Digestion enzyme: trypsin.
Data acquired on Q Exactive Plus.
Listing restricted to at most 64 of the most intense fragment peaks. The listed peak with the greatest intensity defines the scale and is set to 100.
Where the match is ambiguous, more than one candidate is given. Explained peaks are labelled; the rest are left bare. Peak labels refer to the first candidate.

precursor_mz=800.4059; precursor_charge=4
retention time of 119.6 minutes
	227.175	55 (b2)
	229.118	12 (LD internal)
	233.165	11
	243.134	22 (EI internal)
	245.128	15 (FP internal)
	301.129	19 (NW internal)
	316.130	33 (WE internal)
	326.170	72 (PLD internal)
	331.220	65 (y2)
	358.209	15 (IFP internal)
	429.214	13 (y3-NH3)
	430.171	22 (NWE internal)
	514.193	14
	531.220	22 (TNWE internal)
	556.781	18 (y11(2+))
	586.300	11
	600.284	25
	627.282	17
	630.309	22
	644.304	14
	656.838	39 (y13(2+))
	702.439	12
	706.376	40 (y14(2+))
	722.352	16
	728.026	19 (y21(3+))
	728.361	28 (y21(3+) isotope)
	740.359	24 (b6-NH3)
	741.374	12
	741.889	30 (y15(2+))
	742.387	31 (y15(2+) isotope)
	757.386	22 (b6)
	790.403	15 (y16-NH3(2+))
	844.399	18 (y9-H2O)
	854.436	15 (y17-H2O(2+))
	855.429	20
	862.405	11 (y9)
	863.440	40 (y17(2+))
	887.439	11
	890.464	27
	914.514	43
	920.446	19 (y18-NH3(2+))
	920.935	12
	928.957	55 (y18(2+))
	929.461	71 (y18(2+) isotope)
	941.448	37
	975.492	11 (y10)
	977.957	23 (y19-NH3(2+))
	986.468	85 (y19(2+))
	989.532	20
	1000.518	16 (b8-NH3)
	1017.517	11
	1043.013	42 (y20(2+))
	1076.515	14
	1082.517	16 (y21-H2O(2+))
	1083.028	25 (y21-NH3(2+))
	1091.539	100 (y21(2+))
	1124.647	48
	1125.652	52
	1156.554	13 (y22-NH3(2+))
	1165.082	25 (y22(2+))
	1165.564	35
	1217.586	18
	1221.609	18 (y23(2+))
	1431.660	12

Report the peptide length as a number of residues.
It contains 29 residues.

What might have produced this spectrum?
ILTNWEIFPLDMENAVLSHLGTGGGSDRR (0.99)

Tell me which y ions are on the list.
y2, y9, y10, y11, y13, y14, y15, y17, y18, y19, y20, y21, y22 and y23.

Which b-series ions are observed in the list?
b2 and b6.

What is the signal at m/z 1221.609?
At m/z 1221.609 the ion is y23(2+), which denotes the last 23 residues (IFPLDMENAVLSHLGTGGGSDRR), charge 2+.